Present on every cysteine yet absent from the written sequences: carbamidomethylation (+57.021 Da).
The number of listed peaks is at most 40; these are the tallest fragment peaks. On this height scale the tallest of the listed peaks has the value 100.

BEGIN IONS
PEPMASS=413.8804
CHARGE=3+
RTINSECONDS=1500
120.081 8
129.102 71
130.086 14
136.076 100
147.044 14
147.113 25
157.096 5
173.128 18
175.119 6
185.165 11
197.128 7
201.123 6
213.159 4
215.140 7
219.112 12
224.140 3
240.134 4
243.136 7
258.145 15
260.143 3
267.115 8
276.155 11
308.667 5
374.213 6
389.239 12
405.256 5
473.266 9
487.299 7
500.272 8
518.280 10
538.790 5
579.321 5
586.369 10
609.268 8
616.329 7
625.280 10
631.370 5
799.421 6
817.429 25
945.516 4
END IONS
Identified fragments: y1 (147.11), y2 (276.16), y3 (389.24), y4 (518.28), y5 (631.37), y7 (817.43), y8 (945.52), y8++ (473.27), y9++ (538.79), b5 (609.27), y1-H2O (129.10), y1-NH3 (130.09), y2-H2O (258.15), y4-H2O (500.27), y7-H2O (799.42), a2 (267.12), MK internal (260.14), imm. Y (136.08)
Peptide: YMKGELELEK
Certainty: 0.99
Elemental formula: C55H90N12O18S; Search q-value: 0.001; Residues whose order the peaks leave open: G4-E5

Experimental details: Proteins were digested with trypsin. Mass spectrometer Q Exactive HF, fragmentation HCD.